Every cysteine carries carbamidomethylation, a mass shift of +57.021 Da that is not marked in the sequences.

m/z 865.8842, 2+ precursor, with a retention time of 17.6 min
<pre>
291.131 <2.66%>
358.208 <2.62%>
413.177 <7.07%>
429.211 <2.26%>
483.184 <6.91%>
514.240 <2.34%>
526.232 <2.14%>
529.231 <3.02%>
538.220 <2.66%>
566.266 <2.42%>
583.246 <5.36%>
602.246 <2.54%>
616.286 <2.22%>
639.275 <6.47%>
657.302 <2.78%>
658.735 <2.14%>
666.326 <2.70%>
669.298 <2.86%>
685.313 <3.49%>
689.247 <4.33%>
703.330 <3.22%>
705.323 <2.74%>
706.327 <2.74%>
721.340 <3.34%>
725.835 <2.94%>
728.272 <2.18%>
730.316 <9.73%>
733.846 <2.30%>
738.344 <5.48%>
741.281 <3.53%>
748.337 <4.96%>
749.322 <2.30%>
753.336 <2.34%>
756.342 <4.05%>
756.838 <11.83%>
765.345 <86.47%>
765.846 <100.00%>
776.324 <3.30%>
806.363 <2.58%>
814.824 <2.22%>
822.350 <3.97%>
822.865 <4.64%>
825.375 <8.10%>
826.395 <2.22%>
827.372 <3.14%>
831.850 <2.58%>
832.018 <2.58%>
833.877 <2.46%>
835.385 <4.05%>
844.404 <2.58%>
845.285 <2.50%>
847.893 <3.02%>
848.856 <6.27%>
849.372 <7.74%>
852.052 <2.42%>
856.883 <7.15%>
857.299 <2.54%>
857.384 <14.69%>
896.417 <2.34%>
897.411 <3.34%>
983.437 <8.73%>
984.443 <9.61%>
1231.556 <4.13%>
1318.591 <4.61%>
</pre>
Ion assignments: y6 639.275, y7 +V 738.344, y8 +S 825.375, y9 +A 896.417, y10 +S 983.437, y12 +TF 1231.556, y12++ 616.286, y13 +S 1318.591, y15++ +PN 765.345, b4 413.177, b7 +STF 748.337, y15-H2O++ 756.342, y15-NH3++ 756.838, b5-NH3 483.184, b6-H2O 583.246, b7-H2O 730.316, prec-H2O++ 856.883, prec-NH3++ 857.384, y15++ isotope 765.846, y10 isotope 984.443
Hits: {"SNPNSTFSASVNM(ox)GSSK": "99%"}
Modified residues: oxidation on M13; Molecular formula: C69H111N21O29S; Matched intensity: 70%; Neutral mass: 1729.754 Da; Order not fixed by the main ion series: S1-N2, P3-N4, T6-F7, N12-K17

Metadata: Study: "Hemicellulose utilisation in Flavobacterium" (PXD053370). The analysed material came from Flavobacterium sp. F52. Sample conditions: material: whole cells; medium: minimal A medium with glucose. Proteolytic enzyme: trypsin. Mass spectrometer used: Orbitrap Fusion.